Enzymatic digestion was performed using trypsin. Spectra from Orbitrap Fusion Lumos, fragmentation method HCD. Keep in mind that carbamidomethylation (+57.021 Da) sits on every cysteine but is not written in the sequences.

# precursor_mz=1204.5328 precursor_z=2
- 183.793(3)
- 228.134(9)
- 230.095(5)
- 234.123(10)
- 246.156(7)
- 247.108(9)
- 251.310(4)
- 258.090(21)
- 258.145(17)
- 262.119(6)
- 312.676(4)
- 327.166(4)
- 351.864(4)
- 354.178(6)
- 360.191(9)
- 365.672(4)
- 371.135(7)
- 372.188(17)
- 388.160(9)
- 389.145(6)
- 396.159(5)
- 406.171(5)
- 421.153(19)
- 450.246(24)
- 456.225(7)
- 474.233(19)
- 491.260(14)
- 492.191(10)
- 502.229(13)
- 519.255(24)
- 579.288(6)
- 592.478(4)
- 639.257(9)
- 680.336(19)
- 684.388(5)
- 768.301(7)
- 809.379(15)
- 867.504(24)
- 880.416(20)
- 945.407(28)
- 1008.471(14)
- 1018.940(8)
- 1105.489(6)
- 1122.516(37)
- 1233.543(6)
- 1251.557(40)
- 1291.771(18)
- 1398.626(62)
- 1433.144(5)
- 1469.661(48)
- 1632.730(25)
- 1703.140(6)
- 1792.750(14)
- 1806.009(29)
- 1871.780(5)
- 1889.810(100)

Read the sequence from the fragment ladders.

Precursor m/z 1204.5328, charge 2+, neutral mass 2407.051 Da.

Here is the y series, read from the C-terminus and starting from water plus a proton (19.018):
y2 246.156: +227.138 = a gap (could be A + R, or L/I + N, or Q + V, in either order)
y4 450.246: +204.090 = a gap (could be F + G, in either order)
y5 579.288: +129.042 = E
y6 680.336: +101.048 = T
y7 809.379: +129.043 = E
y8 880.416: +71.037 = A
y9 1008.471: +128.055 = Q
y10 1122.516: +114.045 = N
y11 1251.557: +129.041 = E
y12 1398.626: +147.069 = F
y13 1469.661: +71.035 = A
y14 1632.730: +163.069 = Y
y15 1792.750: +160.020 = C(+57.02)
y16 1889.810: +97.060 = P
What remains between the final y ion and the whole peptide (MH+)? 518.25 = residues left unassigned

The b series goes from the N-terminus, and its starting value is a proton (1.007):
b? 258.145: +257.138 = a gap (could be E + K, or R + T, in either order)
b? 372.188: +114.043 = N
b? 519.255: +147.067 = F

Reading, N- to C-terminus: <gap 257.138>NFPCYAFENQAETE<gap 204.090><gap 227.138> (unresolved stretches are given as masses).

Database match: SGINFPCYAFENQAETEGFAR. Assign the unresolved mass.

- SGI: calculated 257.138, observed 257.138
- GF: calculated 204.090, observed 204.090
- AR: calculated 227.138, observed 227.138
The whole peptide comes to 2407.054 Da, against 2407.051 measured.

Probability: 0.99
Interpreted peaks:
246.156	y2
450.246	y4
579.288	y5
680.336	y6
809.379	y7
880.416	y8
1008.471	y9
1122.516	y10
1251.557	y11
1398.626	y12
1469.661	y13
1632.730	y14
1792.750	y15
1889.810	y16
945.407	y16^2
1018.940	y17^2
258.145	b3
372.188	b4
519.255	b5
1105.489	y10-17
1233.543	y11-18
354.178	b4-18
502.229	b5-17
491.260	a5
228.134	int(IN)
230.095	int(PC-28)
234.123	int(NF-28)
258.090	int(PC)
262.119	int(NF)
421.153	int(PCY)
492.191	int(PCYA)
639.257	int(PCYAF)
768.301	int(PCYAFE)